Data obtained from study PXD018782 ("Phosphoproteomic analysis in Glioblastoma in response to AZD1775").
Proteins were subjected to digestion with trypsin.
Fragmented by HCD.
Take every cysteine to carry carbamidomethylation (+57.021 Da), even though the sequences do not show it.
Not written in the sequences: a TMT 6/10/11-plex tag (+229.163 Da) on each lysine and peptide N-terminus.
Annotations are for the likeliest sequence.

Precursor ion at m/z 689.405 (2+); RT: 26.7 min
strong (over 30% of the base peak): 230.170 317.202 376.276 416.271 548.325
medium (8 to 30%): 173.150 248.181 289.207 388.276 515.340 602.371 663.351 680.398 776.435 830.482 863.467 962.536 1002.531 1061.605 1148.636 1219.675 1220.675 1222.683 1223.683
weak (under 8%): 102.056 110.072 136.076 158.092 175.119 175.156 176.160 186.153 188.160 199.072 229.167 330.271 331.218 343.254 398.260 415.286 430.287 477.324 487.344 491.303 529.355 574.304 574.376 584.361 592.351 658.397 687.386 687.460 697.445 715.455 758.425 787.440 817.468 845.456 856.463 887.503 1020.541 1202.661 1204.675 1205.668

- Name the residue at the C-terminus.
  Lysine, i.e. K.

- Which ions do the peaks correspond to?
  230.170  cleaved tag
376.276  y1
548.325  y3
416.271  b2
317.202  b1
515.340  b3
830.482  b6
863.467  y6
602.371  b4
388.276  a2
1002.531  b8
962.536  y7
663.351  y4
289.207  a1
680.398  precursor-18^2
776.435  y5
1061.605  y8
487.344  a3
715.455  b5
398.260  b2-18
584.361  b4-18
491.303  y2
697.445  b5-18
758.425  y5-18
687.460  a5
887.503  b7
574.376  a4
845.456  y6-18

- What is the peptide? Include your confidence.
  SVVSLDGDK
P(correct): 99%